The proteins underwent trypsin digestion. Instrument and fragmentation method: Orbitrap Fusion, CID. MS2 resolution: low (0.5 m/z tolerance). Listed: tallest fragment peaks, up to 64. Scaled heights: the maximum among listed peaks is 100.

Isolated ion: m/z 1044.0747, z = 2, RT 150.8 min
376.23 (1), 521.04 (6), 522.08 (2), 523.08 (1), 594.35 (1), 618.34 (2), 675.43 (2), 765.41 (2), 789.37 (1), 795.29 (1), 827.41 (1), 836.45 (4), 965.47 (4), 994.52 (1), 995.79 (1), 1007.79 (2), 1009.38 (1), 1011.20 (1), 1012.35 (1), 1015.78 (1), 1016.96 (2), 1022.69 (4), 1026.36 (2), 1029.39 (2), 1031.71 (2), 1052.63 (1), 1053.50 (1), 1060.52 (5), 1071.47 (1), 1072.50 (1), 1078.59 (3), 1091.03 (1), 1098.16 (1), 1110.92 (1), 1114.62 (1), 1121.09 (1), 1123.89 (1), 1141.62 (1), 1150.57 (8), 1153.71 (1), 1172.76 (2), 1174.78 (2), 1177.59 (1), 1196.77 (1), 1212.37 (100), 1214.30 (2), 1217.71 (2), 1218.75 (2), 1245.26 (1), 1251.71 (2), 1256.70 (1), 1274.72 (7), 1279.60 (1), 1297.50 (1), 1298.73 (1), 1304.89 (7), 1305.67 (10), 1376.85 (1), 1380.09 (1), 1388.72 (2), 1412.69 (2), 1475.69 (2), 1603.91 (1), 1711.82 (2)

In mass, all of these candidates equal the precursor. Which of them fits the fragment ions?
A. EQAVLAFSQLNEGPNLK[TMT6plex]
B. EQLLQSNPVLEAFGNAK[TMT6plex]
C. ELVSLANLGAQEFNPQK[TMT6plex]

Which one? B, EQLLQSNPVLEAFGNAK[TMT6plex].

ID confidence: 99%
Peak identities: y4 = 618.34 | y5 = 765.41 | y6 = 836.45 | y7 = 965.47 | y8-H2O = 1060.52 | y8 = 1078.59 | y10 = 1274.72 | b12-NH3 = 1305.67 | y12 = 1475.69